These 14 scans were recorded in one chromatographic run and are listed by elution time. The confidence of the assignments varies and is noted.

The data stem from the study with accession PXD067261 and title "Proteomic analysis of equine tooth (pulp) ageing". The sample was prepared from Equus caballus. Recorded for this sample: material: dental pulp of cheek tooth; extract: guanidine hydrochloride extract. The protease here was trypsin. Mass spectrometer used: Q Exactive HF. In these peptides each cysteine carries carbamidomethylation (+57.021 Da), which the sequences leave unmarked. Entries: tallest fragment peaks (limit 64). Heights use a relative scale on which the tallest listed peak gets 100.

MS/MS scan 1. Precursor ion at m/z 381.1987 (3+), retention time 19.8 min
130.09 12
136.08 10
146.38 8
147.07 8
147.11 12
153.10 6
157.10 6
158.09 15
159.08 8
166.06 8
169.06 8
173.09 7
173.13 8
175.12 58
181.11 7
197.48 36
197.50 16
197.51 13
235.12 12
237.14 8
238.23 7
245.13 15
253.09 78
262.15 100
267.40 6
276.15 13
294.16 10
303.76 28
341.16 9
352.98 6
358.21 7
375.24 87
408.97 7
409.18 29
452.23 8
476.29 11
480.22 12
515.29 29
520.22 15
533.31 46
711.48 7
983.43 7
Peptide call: GVHDAQGTLSR picked at isotope +1 (almost certain)
Matched intensity: 67%
Explained peaks: 157.10 = b2, 158.09 = y1-NH3, 159.08 = GT internal, 175.12 = y1, 237.14 = VH internal, 245.13 = y2-NH3, 253.09 = HD internal, 262.15 = y2, 276.15 = b3-H2O, 294.16 = b3, 358.21 = y3-NH3, 375.24 = y3, 409.18 = b4, 452.23 = a5, 476.29 = y4, 480.22 = b5, 515.29 = y5-H2O, 533.31 = y5

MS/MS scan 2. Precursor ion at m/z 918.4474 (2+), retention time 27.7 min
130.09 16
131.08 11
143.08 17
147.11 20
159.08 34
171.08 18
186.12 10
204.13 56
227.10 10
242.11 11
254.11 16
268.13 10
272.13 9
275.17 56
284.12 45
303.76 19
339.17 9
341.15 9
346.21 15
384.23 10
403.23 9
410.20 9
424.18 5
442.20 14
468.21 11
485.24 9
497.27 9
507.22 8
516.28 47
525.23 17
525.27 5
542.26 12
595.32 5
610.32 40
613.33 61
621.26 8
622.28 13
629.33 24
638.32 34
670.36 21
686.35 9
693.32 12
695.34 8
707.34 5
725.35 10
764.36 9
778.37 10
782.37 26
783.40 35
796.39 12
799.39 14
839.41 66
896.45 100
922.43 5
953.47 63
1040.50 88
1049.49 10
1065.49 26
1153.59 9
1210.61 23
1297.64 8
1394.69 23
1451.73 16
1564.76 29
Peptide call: TGP(+15.99)P(+15.99)GPSGISGP(+15.99)P(+15.99)GPP(+15.99)GAAGK (about even); TGP(+15.99)P(+15.99)GPSGISGPP(+15.99)GP(+15.99)P(+15.99)GAAGK (less likely)
Too few site-determining ions to place the modification firmly.
Explained peaks for the leading candidate: 130.09 = y1-NH3, 131.08 = a2, 143.08 = AA internal, 147.11 = y1, 159.08 = b2, 171.08 = GP(+15.99) internal, 186.12 = y2-H2O, 204.13 = y2, 227.10 = P(+15.99)P(+15.99) internal, 242.11 = GPS internal, 254.11 = b3-H2O, 268.13 = P(+15.99)GP internal, 272.13 = b3, 275.17 = y3, 284.12 = GP(+15.99)P(+15.99) internal, 339.17 = PP(+15.99)GA internal, 341.15 = GP(+15.99)P(+15.99)G internal, 346.21 = y4, 403.23 = y5, 410.20 = PP(+15.99)GAA internal, 424.18 = b5-H2O, 442.20 = b5, 468.21 = P(+15.99)P(+15.99)GPS internal, 516.28 = y6, 525.23 = P(+15.99)P(+15.99)GPSG internal, 525.27 = P(+15.99)GPSGI internal, 613.33 = y7, 670.36 = y8, 778.37 = b9-H2O, 783.40 = y9, 796.39 = b9, 839.41 = y19 2+, 896.45 = y10, 922.43 = b11-H2O, 953.47 = y11, 1040.50 = y12, 1153.59 = y13, 1210.61 = y14, 1297.64 = y15, 1394.69 = y16, 1451.73 = y17, 1564.76 = y18

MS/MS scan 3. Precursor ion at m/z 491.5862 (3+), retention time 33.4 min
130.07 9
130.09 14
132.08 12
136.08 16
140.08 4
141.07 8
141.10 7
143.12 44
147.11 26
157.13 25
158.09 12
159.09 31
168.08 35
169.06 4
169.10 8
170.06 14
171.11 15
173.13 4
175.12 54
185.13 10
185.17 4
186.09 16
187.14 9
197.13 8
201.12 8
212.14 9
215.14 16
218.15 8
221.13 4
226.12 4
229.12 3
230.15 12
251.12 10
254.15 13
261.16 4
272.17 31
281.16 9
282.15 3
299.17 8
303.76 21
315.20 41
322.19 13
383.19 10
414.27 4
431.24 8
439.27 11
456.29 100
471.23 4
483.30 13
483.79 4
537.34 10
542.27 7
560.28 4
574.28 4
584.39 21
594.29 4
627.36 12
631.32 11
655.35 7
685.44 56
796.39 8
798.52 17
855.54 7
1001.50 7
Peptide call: RGQEALWAEGQAR picked at isotope +1 (highly likely)
Matched intensity: 16%
Explained peaks: 158.09 = y1-NH3, 159.09 = imm. W, 175.12 = y1, 431.24 = y4, 471.23 = b4, 542.27 = b5, 560.28 = y5, 627.36 = a6, 631.32 = y6, 655.35 = b6

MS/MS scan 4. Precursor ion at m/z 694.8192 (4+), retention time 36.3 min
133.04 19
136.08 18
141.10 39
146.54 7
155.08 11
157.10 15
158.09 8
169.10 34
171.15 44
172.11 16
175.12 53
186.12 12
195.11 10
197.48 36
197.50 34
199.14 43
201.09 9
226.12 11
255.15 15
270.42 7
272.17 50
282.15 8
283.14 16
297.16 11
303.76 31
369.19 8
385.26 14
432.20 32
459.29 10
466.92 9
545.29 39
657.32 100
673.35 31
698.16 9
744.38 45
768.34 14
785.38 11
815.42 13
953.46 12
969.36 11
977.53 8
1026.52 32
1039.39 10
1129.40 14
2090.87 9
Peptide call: VVAPPPSPCEDGSHSCAPGQAQCIPR picked at isotope +2 (highly likely)
Matched intensity: 43%
Explained peaks: 133.04 = imm. C(cam), 158.09 = y1-NH3, 171.15 = a2, 175.12 = y1, 199.14 = b2, 226.12 = APG internal, 255.15 = y2-NH3, 272.17 = y2, 282.15 = PPS internal, 283.14 = PGQ internal, 385.26 = y3, 545.29 = y4, 673.35 = y5, 744.38 = y6, 1026.52 = y9

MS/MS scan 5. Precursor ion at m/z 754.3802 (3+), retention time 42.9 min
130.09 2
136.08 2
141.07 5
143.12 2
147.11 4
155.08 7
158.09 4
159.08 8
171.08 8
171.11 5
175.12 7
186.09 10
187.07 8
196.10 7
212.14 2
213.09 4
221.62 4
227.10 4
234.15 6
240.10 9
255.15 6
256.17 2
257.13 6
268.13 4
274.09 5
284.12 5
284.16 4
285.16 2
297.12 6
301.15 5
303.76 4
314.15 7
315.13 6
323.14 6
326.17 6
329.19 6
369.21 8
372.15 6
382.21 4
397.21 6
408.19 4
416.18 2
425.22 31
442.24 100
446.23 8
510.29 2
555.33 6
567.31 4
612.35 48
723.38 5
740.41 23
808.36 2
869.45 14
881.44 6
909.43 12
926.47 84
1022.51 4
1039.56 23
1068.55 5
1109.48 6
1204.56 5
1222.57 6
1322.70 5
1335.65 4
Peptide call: GAQGPP(+15.99)GSTGP(+15.99)P(+15.99)GLIGEQGIP(+15.99)GPR (about even)
Explained peaks: 141.07 = TG-H2O internal, 143.12 = GL-CO internal, 155.08 = GP internal, 158.09 = y1-NH3, 159.08 = TG internal, 171.08 = P(+15.99)G internal, 171.11 = GL internal, 175.12 = y1, 186.09 = QG internal, 187.07 = GE internal, 221.62 = y4 2+, 227.10 = P(+15.99)P(+15.99) internal, 240.10 = b3-NH3, 255.15 = y2-NH3, 257.13 = b3, 268.13 = GPP(+15.99) internal, 284.12 = GP(+15.99)P(+15.99) internal, 284.16 = P(+15.99)GL internal, 297.12 = b4-NH3, 314.15 = b4, 315.13 = GEQ internal, 329.19 = y3, 372.15 = GEQG internal, 397.21 = P(+15.99)P(+15.99)GL internal, 416.18 = P(+15.99)GSTG internal, 425.22 = y4-NH3, 442.24 = y4, 510.29 = P(+15.99)P(+15.99)GLI internal, 555.33 = y5, 567.31 = P(+15.99)P(+15.99)GLIG internal, 612.35 = y6, 723.38 = y7-NH3, 740.41 = y7, 808.36 = b10-H2O, 869.45 = y8, 926.47 = y9, 1039.56 = y10, 1109.48 = b13, 1204.56 = b14-H2O, 1222.57 = b14, 1322.70 = y13, 1335.65 = b15

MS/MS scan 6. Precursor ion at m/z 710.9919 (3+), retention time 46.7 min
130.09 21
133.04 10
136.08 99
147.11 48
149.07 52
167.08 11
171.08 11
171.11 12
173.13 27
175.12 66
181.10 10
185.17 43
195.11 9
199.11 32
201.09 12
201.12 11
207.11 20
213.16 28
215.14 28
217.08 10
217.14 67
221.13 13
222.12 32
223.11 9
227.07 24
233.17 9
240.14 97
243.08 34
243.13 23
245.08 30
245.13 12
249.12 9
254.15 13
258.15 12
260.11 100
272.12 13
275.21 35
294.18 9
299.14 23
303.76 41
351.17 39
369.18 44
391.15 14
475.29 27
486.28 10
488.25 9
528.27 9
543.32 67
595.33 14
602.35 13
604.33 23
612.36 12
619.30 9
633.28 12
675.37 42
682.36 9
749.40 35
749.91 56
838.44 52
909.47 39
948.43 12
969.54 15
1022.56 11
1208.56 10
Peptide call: MQMLEDEDDLAYAEAEKK picked at isotope +2 (almost certain)
Matched intensity: 33%
Explained peaks: 130.09 = y1-NH3, 136.08 = imm. Y, 147.11 = y1, 243.08 = b2-NH3, 260.11 = b2, 272.12 = AEA internal, 275.21 = y2, 391.15 = b3, 475.29 = y4, 604.33 = y5, 633.28 = b5, 675.37 = y6, 838.44 = y7, 909.47 = y8, 1022.56 = y9

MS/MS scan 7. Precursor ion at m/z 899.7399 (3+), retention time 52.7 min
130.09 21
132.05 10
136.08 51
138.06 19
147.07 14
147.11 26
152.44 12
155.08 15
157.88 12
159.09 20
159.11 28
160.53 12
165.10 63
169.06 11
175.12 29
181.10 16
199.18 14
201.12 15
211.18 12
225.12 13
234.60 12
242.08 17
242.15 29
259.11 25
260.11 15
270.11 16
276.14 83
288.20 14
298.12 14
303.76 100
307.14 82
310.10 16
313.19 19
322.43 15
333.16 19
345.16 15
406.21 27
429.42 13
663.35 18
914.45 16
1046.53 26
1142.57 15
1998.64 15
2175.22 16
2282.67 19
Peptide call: FQGQWGTVCDDNFN(+0.98)INHASVVCK (about even); FQGQWGTVCDDNFNINHASVVCK picked at isotope +1 (less likely)
Deamidation and a 13C precursor both add about 1 Da.
Explained peaks for the leading candidate: 130.09 = y1-NH3, 147.11 = y1, 159.09 = imm. W, 259.11 = b2-NH3, 276.14 = b2, 307.14 = y2, 333.16 = b3, 345.16 = WGT internal, 406.21 = y3, 663.35 = y6, 914.45 = y8, 1142.57 = y10

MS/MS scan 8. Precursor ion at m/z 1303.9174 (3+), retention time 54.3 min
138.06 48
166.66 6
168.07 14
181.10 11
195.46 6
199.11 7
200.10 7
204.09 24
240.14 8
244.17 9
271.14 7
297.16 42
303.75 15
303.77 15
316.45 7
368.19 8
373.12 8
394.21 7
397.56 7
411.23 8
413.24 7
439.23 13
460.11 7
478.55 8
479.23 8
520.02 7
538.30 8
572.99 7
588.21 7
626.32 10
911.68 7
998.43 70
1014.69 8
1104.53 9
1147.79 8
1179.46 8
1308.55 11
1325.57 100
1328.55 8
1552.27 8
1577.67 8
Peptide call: GEIIEDSATQLGDQDDTQEPAQAAVPTEPCDNTTYK picked at isotope +2 (less likely); GEIIEDSATQLGDQDDTQEPAQ(+0.98)AAVPTEPCDNTTYK picked at isotope +1 (less likely); GEIIEDSATQLGDQDDTQ(+0.98)EPAQAAVPTEPCDNTTYK picked at isotope +1 (less likely); GEIIEDSATQ(+0.98)LGDQDDTQEPAQAAVPTEPCDNTTYK picked at isotope +1 (less likely)
Deamidation and a 13C precursor both add about 1 Da.
Explained peaks for the leading candidate: 271.14 = AQA internal, 297.16 = PAQ internal, 368.19 = PAQA internal, 413.24 = b4, 439.23 = PAQAA internal, 538.30 = PAQAAV internal, 588.21 = PCDNT internal, 626.32 = y5, 998.43 = y8, 1308.55 = y11-NH3, 1325.57 = y11

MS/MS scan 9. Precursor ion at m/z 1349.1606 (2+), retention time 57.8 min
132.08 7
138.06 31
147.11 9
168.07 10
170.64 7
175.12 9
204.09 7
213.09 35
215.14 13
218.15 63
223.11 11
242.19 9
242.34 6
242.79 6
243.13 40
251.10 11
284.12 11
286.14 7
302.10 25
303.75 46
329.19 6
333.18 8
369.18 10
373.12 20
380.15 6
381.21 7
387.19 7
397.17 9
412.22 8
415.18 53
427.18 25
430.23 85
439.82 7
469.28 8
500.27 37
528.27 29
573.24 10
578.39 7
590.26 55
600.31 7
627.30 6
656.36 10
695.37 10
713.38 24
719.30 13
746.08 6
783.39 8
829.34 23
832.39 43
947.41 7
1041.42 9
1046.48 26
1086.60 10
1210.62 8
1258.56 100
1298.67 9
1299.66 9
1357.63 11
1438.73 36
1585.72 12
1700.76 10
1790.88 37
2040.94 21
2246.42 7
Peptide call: LEGDLKGPSVDVEVPDVDLECPDAK picked at isotope +1 (almost certain)
Matched intensity: 73%
Explained peaks: 147.11 = y1, 213.09 = PD internal, 215.14 = a2, 218.15 = y2, 242.19 = LK internal, 243.13 = b2, 284.12 = PDA internal, 286.14 = GDL internal, 302.10 = EGD internal, 333.18 = y3, 373.12 = CPD internal, 387.19 = a4, 397.17 = b4-H2O, 412.22 = y4-H2O, 415.18 = b4, 427.18 = PDVD internal, 430.23 = y4, 500.27 = a5, 528.27 = b5, 573.24 = y5-NH3, 590.26 = y5, 627.30 = PSVDVE internal, 656.36 = b6, 695.37 = b7-H2O, 713.38 = b7, 719.30 = y6, 832.39 = y7, 947.41 = y8, 1046.48 = y9, 1210.62 = b12, 1258.56 = y11, 1357.63 = y12, 1438.73 = b14, 1585.72 = y14, 1700.76 = y15, 2040.94 = y19

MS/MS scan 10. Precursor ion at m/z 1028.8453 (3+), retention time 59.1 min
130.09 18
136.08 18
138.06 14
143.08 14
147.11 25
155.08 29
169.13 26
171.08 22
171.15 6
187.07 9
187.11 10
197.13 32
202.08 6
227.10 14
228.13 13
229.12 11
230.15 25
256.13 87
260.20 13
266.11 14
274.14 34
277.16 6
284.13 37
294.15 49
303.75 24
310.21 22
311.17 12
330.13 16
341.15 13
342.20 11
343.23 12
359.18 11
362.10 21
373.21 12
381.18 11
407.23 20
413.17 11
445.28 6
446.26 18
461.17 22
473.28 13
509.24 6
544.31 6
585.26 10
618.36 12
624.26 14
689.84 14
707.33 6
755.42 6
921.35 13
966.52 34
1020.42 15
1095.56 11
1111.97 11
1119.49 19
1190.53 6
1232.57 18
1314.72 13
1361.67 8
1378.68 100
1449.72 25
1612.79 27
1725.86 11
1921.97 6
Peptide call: SSVVDDMVQSNPVLYAPGEEPNHCVVIK picked at isotope +1 (highly likely)
Matched intensity: 70%
Explained peaks: 130.09 = y1-NH3, 136.08 = imm. Y, 147.11 = y1, 155.08 = PG internal, 169.13 = PV-CO internal, 187.07 = GE internal, 187.11 = SV internal, 197.13 = PV internal, 202.08 = SN internal, 227.10 = EP internal, 228.13 = VQ internal, 256.13 = b3-H2O, 260.20 = y2, 266.11 = PGE-H2O internal, 274.14 = b3, 277.16 = LY internal, 284.13 = PGE internal, 310.21 = PVL internal, 311.17 = NPV internal, 330.13 = VDD internal, 341.15 = EPN internal, 359.18 = MVQ internal, 362.10 = DDM internal, 373.21 = b4, 413.17 = PGEE internal, 461.17 = VDDM internal, 473.28 = PVLY internal, 544.31 = PVLYA internal, 585.26 = b6-H2O, 618.36 = y5, 624.26 = PGEEPN internal, 689.84 = y12 2+, 707.33 = PNHCVV internal, 755.42 = y6, 966.52 = y8, 1095.56 = y9, 1378.68 = y12, 1449.72 = y13, 1612.79 = y14, 1725.86 = y15, 1921.97 = y17

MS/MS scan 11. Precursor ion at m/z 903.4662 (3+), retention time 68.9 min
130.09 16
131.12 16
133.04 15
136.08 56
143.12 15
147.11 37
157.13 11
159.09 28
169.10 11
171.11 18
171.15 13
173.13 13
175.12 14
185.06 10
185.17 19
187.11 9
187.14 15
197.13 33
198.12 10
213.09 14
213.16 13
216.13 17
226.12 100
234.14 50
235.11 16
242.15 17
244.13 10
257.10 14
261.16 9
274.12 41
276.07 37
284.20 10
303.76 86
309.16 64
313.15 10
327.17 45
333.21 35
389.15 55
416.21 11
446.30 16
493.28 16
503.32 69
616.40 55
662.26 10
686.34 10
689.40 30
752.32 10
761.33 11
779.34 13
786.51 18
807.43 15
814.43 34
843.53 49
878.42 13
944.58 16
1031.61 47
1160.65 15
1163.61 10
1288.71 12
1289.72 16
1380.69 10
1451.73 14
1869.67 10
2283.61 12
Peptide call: ICDFGSVSNPQTIQESTGGIIGLVSK picked at isotope +1 (almost certain)
Matched intensity: 56%
Explained peaks: 130.09 = y1-NH3, 133.04 = imm. C(cam), 147.11 = y1, 216.13 = y2-H2O, 226.12 = GSV-H2O internal, 234.14 = y2, 244.13 = GSV internal, 274.12 = b2, 284.20 = GII internal, 309.16 = PQT-H2O internal, 327.17 = PQT internal, 333.21 = y3, 389.15 = b3, 446.30 = y4, 503.32 = y5, 616.40 = y6, 662.26 = b6-H2O, 761.33 = b7-H2O, 779.34 = b7, 786.51 = y8, 807.43 = y16-NH3 2+, 843.53 = y9, 944.58 = y10, 1031.61 = y11, 1160.65 = y12, 1288.71 = y13, 1289.72 = y13 isotope

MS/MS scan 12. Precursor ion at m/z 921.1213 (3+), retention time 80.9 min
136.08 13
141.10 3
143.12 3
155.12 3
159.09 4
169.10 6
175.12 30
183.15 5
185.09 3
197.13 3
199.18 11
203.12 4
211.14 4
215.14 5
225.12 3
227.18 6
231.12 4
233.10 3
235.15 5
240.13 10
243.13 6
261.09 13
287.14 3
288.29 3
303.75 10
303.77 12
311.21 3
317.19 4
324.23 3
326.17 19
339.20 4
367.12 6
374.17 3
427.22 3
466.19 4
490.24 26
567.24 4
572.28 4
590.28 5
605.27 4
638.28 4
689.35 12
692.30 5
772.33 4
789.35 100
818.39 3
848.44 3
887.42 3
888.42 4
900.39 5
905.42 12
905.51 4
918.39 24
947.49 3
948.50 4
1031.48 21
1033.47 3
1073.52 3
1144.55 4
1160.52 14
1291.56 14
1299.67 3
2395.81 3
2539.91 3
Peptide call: LLPLDTYVESPAAVMELEPSDWER picked at isotope +1 (almost certain)
Matched intensity: 77%
Explained peaks: 136.08 = imm. Y, 141.10 = PA-CO internal, 159.09 = imm. W, 169.10 = PA internal, 175.12 = y1, 183.15 = LP-CO internal, 185.09 = SP internal, 199.18 = a2, 203.12 = VM-CO internal, 211.14 = LP internal, 215.14 = EL-CO internal, 225.12 = EL-H2O internal, 227.18 = b2, 231.12 = VM internal, 233.10 = ME-CO internal, 240.13 = PAA internal, 243.13 = EL internal, 261.09 = ME internal, 324.23 = b3, 326.17 = PLD internal, 339.20 = PAAV internal, 374.17 = MEL internal, 427.22 = PLDT internal, 490.24 = y3, 590.28 = PLDTY internal, 605.27 = y4, 689.35 = PLDTYV internal, 692.30 = y5, 772.33 = y6-NH3, 789.35 = y6, 900.39 = y7-H2O, 918.39 = y7, 1031.48 = y8, 1160.52 = y9, 1291.56 = y10, 1299.67 = b12

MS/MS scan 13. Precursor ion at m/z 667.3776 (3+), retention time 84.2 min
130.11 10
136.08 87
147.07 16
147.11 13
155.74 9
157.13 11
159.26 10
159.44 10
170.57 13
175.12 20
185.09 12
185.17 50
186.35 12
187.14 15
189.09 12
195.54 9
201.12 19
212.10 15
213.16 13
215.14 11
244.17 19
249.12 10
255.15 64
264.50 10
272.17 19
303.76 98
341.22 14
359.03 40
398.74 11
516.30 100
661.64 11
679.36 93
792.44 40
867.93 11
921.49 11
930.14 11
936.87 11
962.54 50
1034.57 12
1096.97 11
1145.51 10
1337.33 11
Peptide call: LVQTFFTTVGLLYPFPR picked at isotope +1 (almost certain)
Matched intensity: 56%
Explained peaks: 136.08 = imm. Y, 175.12 = y1, 185.17 = a2, 201.12 = TV internal, 213.16 = b2, 249.12 = TF internal, 255.15 = y2-NH3, 272.17 = y2, 341.22 = b3, 516.30 = y4, 679.36 = y5, 792.44 = y6, 962.54 = y8

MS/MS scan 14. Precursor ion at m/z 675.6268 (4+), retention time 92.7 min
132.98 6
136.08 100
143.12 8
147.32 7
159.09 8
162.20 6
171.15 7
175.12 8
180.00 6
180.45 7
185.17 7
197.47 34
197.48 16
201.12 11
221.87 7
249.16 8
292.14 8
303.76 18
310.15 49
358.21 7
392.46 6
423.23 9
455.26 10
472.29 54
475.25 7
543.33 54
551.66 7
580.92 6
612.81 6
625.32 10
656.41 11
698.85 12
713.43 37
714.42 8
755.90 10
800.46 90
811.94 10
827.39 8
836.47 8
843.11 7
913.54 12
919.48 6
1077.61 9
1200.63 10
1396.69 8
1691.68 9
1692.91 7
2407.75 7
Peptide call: TAHISGLRPSNDFIIYLSGLAPSIR picked at isotope +1 (almost certain)
Matched intensity: 66%
Explained peaks: 136.08 = imm. Y, 175.12 = y1, 201.12 = IS internal, 292.14 = b3-H2O, 310.15 = b3, 358.21 = y3-NH3, 423.23 = b4, 455.26 = y4-NH3, 472.29 = y4, 543.33 = y5, 625.32 = b12 2+, 656.41 = y6, 698.85 = b13 2+, 713.43 = y7, 800.46 = y8, 811.94 = b15 2+, 836.47 = b8, 913.54 = y9, 1396.69 = b13